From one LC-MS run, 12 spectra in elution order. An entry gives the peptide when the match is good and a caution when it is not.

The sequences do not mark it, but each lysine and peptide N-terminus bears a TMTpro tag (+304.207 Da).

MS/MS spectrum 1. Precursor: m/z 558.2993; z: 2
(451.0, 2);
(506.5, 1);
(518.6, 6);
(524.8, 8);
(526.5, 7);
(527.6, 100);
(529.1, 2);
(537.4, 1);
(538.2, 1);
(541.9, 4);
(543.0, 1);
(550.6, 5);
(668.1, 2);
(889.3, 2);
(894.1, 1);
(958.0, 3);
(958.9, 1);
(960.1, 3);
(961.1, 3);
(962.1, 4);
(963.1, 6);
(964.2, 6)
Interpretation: none found

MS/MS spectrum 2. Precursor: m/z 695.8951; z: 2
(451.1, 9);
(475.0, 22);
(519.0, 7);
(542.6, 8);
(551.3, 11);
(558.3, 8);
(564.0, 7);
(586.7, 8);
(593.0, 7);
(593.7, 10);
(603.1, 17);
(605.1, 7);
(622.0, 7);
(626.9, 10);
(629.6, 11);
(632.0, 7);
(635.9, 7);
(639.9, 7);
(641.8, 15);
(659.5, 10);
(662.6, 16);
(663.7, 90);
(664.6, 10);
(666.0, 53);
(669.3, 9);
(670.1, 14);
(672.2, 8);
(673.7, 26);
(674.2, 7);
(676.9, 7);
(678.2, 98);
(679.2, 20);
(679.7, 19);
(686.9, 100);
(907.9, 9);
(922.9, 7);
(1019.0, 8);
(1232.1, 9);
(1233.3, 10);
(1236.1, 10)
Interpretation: none found

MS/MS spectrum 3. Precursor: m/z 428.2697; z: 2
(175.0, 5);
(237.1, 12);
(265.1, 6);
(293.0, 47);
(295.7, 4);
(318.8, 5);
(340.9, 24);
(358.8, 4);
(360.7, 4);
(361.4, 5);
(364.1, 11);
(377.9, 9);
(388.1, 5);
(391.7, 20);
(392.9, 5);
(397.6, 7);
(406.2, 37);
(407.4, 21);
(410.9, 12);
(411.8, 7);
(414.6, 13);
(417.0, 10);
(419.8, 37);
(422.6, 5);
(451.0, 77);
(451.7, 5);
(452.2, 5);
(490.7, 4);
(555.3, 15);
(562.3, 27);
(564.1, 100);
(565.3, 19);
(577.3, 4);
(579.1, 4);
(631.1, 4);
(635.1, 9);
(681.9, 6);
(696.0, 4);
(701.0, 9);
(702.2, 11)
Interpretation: none found

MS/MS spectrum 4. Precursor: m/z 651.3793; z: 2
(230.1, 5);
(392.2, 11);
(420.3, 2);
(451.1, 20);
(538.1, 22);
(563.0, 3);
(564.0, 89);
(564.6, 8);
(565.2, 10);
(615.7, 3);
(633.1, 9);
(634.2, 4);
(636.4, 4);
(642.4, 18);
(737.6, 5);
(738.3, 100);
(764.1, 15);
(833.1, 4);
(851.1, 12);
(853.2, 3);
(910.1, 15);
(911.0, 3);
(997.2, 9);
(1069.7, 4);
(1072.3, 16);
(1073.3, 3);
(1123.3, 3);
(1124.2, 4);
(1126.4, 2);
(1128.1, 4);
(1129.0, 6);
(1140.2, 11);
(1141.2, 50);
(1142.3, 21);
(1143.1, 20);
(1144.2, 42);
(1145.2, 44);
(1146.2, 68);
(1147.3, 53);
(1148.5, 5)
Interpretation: SGDSLSK
Certainty: 65%
Peak identities: b1 = 392.2; y1 = 451.1; y2 = 538.1; b3 = 564.0; b4-H2O = 633.1; precursor-H2O²⁺ = 642.4; y4 = 738.3; b5 = 764.1; b6-H2O = 833.1; b6 = 851.1; y5 = 853.2; y6 = 910.1; y6 iso1 = 911.0

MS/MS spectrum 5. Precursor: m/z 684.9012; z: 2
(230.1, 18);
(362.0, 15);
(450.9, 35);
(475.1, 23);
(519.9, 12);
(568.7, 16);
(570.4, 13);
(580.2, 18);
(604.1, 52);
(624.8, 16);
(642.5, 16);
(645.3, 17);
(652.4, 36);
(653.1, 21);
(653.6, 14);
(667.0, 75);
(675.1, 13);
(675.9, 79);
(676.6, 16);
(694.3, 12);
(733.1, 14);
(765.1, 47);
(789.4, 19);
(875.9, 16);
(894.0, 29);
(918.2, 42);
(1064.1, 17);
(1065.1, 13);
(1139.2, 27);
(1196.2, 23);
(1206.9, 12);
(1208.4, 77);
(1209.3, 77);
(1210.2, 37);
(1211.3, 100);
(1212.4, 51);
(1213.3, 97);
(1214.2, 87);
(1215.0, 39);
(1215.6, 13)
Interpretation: GIEANEK
Certainty: 80%
Peak identities: b1 = 362.0; y1 = 450.9; b2 = 475.1; y2 = 580.2; b3 = 604.1; b4 = 675.1; precursor-H2O²⁺ = 675.9; y3 = 694.3; y4 = 765.1; b5 = 789.4; y5 = 894.0; b6 = 918.2

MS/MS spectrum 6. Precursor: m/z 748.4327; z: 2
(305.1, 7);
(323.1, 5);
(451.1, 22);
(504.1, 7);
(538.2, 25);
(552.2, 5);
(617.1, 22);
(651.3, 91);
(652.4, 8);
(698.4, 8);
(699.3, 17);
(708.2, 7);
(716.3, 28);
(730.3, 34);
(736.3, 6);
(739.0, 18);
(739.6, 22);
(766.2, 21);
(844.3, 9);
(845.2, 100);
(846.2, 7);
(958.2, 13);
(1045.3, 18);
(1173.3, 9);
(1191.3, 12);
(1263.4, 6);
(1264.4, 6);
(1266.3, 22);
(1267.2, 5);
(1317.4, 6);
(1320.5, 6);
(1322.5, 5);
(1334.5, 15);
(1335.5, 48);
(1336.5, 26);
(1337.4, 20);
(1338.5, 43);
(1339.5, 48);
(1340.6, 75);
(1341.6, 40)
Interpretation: no peptide assigned

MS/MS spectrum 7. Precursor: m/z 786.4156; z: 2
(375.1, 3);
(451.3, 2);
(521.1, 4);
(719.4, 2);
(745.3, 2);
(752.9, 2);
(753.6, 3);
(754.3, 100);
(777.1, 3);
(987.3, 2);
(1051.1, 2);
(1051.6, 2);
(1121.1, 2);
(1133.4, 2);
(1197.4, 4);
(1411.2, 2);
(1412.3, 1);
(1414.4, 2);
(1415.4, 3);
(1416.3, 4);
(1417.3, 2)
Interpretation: TDSLM(+15.99)LTDSLR
Certainty: 50%
Peak identities: y3 = 375.1; b2 = 521.1; precursor-H2O²⁺ = 777.1; b8 = 1197.4

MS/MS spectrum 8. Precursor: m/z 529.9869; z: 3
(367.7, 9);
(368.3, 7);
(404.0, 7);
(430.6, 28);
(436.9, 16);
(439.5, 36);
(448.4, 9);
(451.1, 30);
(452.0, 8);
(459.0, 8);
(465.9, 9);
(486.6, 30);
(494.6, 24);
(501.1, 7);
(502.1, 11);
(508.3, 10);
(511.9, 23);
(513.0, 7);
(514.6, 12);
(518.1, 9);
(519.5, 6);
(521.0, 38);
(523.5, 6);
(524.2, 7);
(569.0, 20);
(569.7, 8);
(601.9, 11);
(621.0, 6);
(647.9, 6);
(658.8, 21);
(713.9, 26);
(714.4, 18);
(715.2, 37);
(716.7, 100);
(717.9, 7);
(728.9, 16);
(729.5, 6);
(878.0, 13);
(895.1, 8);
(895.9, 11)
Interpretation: none found

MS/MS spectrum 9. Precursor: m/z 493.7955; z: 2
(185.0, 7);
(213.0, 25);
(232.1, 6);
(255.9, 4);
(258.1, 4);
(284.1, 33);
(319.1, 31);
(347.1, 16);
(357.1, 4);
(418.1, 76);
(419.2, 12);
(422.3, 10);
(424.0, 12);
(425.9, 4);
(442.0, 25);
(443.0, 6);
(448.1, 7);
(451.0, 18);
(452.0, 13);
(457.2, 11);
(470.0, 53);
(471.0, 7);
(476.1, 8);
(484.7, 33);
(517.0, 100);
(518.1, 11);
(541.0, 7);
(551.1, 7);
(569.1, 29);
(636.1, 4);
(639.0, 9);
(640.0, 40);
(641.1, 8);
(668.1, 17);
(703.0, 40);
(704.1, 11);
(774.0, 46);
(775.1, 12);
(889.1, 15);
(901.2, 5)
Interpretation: not identified

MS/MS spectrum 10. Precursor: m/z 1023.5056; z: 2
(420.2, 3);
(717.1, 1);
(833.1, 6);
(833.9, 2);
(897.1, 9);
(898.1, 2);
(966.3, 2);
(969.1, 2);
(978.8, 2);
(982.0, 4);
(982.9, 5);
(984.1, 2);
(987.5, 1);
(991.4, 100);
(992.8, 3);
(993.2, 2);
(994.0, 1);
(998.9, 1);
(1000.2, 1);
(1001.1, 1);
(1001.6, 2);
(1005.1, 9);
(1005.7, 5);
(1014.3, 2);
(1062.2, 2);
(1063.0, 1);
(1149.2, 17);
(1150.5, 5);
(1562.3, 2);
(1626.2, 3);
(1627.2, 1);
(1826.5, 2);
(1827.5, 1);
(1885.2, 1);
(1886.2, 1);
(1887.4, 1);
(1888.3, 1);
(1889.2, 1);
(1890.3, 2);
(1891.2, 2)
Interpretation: DM(+15.99)NTDSPTFTINLTR
Certainty: 35%
Peak identities: b1 = 420.2; b5 = 897.1; b5 iso1 = 898.1; b6-H2O = 966.3; precursor-H2O²⁺ = 1014.3; y9 = 1062.2; y9 iso1 = 1063.0; y10 = 1149.2

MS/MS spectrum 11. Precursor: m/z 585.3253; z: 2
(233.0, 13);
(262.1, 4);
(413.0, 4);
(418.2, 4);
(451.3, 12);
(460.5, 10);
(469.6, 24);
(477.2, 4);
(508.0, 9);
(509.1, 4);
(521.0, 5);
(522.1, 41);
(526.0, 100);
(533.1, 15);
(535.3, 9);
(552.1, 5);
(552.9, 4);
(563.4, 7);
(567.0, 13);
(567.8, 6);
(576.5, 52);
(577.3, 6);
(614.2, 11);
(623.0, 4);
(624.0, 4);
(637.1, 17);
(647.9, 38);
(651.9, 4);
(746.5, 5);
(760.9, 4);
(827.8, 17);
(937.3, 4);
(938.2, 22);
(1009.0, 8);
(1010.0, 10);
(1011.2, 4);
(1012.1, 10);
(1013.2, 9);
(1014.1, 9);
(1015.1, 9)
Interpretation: IDDIFSR
Certainty: 30%
Peak identities: y2 = 262.1; b1 = 418.2; y4 = 522.1; b2 = 533.1; precursor-H2O²⁺ = 576.5; y5 = 637.1; b3 = 647.9

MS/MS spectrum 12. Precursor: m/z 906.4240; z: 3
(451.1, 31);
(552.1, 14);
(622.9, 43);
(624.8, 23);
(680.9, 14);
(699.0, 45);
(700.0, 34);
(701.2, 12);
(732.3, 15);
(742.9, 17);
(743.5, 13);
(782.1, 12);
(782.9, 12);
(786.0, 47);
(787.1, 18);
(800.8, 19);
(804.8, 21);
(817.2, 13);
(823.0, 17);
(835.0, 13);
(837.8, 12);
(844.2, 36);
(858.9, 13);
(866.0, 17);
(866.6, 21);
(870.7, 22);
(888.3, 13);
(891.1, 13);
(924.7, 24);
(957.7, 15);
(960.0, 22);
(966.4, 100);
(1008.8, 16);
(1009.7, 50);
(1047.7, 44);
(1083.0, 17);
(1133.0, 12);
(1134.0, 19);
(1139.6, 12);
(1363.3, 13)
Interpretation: ELM(+15.99)GSSYNSTLDSILYGDM(+15.99)ER
Certainty: 60%
Peak identities: y3 = 451.1; y5 = 622.9; y6 = 786.0; y6 iso1 = 787.1; b12-H2O²⁺ = 800.8; b13-H2O²⁺ = 844.2; b15²⁺ = 966.4; b16²⁺ = 1047.7; b18²⁺ = 1134.0

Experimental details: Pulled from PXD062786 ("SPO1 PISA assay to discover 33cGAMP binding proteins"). Sample from Bacillus phage SPO1. Infected lysate plus ligand (200 µM) heated 48–58 °C; soluble fraction reduced, alkylated, precipitated, trypsin/LysC digested, TMTpro 16-plex labelled, pooled, high-pH fractionated (6); Orbitrap Eclipse with FAIMS, 180-min nanoLC, SPS-MS3 quantification. Recorded for this sample: material: phage-infected cell lysate; extract: soluble protein after heat treatment (PISA); multiplexed conditions: buffer control, 3′3′-cGAMP 200 µM, 3′3′-cGG 200 µM; heat gradient 48–58 °C. Proteolysis was carried out with trypsin. Fragmentation was carried out by CID, with Orbitrap Eclipse as the instrument. Expect fragment mass errors of up to 0.5 m/z.